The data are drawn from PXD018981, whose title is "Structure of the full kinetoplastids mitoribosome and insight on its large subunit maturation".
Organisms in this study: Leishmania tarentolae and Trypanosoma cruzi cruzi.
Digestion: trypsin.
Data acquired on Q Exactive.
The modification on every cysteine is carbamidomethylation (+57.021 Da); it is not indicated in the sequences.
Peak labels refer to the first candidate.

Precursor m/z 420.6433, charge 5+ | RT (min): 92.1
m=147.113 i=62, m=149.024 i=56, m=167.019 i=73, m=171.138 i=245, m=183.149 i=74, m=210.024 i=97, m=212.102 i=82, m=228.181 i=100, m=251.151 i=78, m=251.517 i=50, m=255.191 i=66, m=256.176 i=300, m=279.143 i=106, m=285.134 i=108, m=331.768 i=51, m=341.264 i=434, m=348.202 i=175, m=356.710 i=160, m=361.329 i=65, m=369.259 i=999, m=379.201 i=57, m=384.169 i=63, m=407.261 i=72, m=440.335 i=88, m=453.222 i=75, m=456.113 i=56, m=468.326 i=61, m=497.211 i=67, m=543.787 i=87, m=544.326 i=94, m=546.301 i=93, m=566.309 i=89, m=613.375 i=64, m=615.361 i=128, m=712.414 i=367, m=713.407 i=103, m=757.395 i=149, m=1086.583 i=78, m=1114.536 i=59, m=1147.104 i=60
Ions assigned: 147.113 y1 | 212.102 internal-PN | 228.181 a2 | 251.151 internal-IH | 256.176 b2 | 285.134 internal-HF | 341.264 a3 | 348.202 y6-NH3^2 | 356.710 y6^2 | 369.259 b3 | 407.261 y3 | 440.335 a4 | 453.222 internal-PAHF | 468.326 b4 | 543.787 y9^2 | 544.326 y4 | 546.301 internal-PIHPT | 566.309 internal-PAHFI | 615.361 y5 | 712.414 y6 | 1086.583 y9
Call: RVIVPIHPTPNYPAHFIK, probability 0.99
Mods: none | Elemental formula: C101H155N27O22 | Calculated monoisotopic mass: 2098.1840 Da | Mass error: -1.8 ppm | Share of listed intensity explained: 70% | Backbone bonds with an ion: 9 of 17 | Residues the ladder does not order: R1-V2, P5-T9, P10-Y12, F16-I17